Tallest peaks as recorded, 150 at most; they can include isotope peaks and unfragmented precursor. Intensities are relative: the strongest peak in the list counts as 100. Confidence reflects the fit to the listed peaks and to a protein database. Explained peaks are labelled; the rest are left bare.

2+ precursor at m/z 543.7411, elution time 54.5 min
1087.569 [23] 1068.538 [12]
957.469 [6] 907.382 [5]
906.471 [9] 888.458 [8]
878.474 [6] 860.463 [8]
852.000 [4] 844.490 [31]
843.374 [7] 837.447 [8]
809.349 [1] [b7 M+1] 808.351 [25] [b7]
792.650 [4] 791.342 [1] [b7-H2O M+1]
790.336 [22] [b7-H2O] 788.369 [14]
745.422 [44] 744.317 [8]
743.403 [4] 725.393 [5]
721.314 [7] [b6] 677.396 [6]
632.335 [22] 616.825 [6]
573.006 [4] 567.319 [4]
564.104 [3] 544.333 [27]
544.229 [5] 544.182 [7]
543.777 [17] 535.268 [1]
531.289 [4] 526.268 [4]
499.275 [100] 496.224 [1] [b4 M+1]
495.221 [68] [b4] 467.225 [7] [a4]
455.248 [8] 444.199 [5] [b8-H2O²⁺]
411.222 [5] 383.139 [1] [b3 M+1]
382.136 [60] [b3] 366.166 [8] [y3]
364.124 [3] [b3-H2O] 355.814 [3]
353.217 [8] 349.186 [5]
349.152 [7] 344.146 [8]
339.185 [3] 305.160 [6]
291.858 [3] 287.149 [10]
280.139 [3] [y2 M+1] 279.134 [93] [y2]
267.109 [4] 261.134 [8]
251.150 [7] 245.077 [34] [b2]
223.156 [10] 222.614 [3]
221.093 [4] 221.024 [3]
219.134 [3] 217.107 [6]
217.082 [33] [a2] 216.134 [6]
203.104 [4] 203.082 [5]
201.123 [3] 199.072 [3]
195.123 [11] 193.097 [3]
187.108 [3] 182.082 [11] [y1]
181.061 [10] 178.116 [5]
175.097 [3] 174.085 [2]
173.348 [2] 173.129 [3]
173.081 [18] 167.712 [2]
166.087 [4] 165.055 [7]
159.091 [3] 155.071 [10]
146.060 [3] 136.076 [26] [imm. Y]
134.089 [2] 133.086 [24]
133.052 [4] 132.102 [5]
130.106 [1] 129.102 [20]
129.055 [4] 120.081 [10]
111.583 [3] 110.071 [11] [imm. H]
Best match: DEHIPESPY
Match confidence: 0.99
Modifications: none
Error: +1.0 ppm
Bond coverage: 6 of 8
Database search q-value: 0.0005
From protein: Filamin-B (FLNB, O75369)
Protein positions: 2268-2276
Protein's organism: Homo sapiens
Measured neutral mass: 1085.468 Da

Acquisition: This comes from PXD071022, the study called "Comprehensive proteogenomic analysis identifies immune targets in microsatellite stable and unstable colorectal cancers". The biological material was derived from Homo sapiens. Measurement was carried out with no protease digestion. Measured on Orbitrap Ascend.